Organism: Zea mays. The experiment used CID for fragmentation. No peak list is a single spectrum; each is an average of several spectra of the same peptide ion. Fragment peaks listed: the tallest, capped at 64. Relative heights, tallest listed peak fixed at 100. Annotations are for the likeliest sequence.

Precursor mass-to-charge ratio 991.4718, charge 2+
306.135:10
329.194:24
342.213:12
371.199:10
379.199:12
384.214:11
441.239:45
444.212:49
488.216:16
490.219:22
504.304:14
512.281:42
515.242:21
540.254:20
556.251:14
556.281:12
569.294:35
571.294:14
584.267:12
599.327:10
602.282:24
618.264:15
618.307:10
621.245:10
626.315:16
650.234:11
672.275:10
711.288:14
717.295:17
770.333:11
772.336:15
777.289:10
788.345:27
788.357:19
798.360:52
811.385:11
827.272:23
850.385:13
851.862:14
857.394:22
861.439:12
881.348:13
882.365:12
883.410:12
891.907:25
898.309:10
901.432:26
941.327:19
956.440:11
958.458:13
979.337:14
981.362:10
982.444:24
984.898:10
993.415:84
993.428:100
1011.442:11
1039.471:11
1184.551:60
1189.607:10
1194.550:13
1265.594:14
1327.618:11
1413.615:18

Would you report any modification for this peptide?
The answer is no.

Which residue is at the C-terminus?
Arginine, R.

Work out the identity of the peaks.
329.194 = y3 | 371.199 = internal-WLA | 441.239 = b5 | 444.212 = y4 | 512.281 = b6 | 515.242 = y5 | 569.294 = b7 | 584.267 = y6-H2O | 602.282 = y6 | 626.315 = b8 | 717.295 = y7 | 770.333 = y8-H2O | 788.357 = y8 | 798.360 = b10 | 883.410 = y9-H2O | 891.907 = y19 2+ | 901.432 = y9 | 982.444 = precursor-H2O 2+ | 1184.551 = y11 | 1194.550 = b13 | 1265.594 = b14 | 1413.615 = y14

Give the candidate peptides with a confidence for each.
AQAVAAGGGDPWLADSADPGR, probability 99%

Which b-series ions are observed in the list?
b5, b6, b7, b8, b10, b13 and b14.